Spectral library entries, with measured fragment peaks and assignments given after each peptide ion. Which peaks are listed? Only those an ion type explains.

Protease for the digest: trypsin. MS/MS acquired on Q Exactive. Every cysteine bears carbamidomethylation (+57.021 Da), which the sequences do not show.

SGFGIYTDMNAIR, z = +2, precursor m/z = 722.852
	(120.081 1.00) [imm(F)]
	(136.076 0.19) [imm(Y)]
	(158.093 0.03) [y1-NH3]
	(175.120 0.19) [y1]
	(177.103 0.04) [internal-GF-CO]
	(185.129 0.04) [internal-AI]
	(205.098 0.13) [internal-GF]
	(262.119 0.04) [internal-GFG]
	(271.177 0.03) [y2-NH3]
	(274.120 0.07) [b3-H2O]
	(292.130 0.10) [b3]
	(321.156 0.06) [a4]
	(331.142 0.05) [b4-H2O]
	(349.152 0.16) [b4]
	(380.149 0.03) [internal-YTD]
	(473.283 0.03) [y4]
	(604.325 0.35) [y5]
	(719.352 0.13) [y6]
	(802.391 0.04) [y7-H2O]
	(820.397 0.31) [y7]
	(965.448 0.03) [y8-H2O]
	(983.460 0.77) [y8]
	(1096.547 0.08) [y9]
	(1153.571 0.22) [y10]
Est. probability: 99%

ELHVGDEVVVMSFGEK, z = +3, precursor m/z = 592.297
	(102.056 0.16) [a1]
	(104.054 0.34) [imm(M)]
	(110.072 0.57) [imm(H)]
	(120.081 0.32) [imm(F)]
	(129.103 0.39) [y1-H2O]
	(130.087 0.18) [y1-NH3]
	(147.113 0.42) [y1]
	(203.122 0.20) [internal-VM-CO]
	(207.113 0.17) [internal-SF-CO]
	(231.117 0.13) [internal-VM]
	(235.108 0.15) [internal-SF]
	(258.145 0.15) [y2-H2O]
	(333.178 0.50) [y3]
	(362.184 0.30) [b3-H2O]
	(380.194 0.78) [b3]
	(479.264 0.19) [b4]
	(480.248 0.35) [y4]
	(567.279 0.51) [y5]
	(633.302 0.14) [b6-H2O]
	(651.310 0.32) [b6]
	(698.320 0.69) [y6]
	(752.359 0.15) [a7]
	(762.343 0.22) [b7-H2O]
	(780.355 1.00) [b7]
	(797.388 0.61) [y7]
	(879.423 0.60) [b8]
	(896.465 0.12) [y8]
	(978.490 0.15) [b9]
Est. probability: 99%

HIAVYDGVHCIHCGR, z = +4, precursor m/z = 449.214
	(110.072 1.00) [imm(H)]
	(136.076 0.52) [imm(Y)]
	(158.092 0.07) [y1-NH3]
	(175.120 0.22) [y1]
	(223.156 0.21) [a2]
	(251.151 0.22) [b2]
	(298.098 0.08) [internal-HC]
	(304.177 0.25) [b3-H2O]
	(313.805 0.06) [y7³⁺]
	(322.189 0.11) [b3]
	(392.173 0.13) [y3]
	(411.181 0.06) [internal-HCI]
	(421.256 0.14) [b4]
	(529.231 0.16) [y4]
	(642.313 0.13) [y5]
	(802.344 0.27) [y6]
	(939.395 0.23) [y7]
	(1095.492 0.05) [y9]
Est. probability: 99%

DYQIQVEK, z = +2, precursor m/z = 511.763
	(102.056 0.06) [imm(E)]
	(129.103 0.19) [y1-H2O]
	(130.087 0.12) [y1-NH3]
	(136.076 0.60) [imm(Y)]
	(147.113 0.23) [y1]
	(214.156 0.06) [internal-QI-CO]
	(242.150 0.19) [internal-QI]
	(251.103 1.00) [a2]
	(258.146 0.15) [y2-H2O]
	(276.156 0.13) [y2]
	(279.099 0.08) [b2]
	(370.209 0.07) [internal-QIQ]
	(375.225 0.15) [y3]
	(407.156 0.05) [b3]
	(485.274 0.05) [y4-H2O]
	(486.260 0.13) [y4-NH3]
	(503.282 0.09) [y4]
	(616.367 0.14) [y5]
	(726.411 0.06) [y6-H2O]
	(727.404 0.14) [y6-NH3]
	(744.429 0.06) [y6]
Est. probability: 99%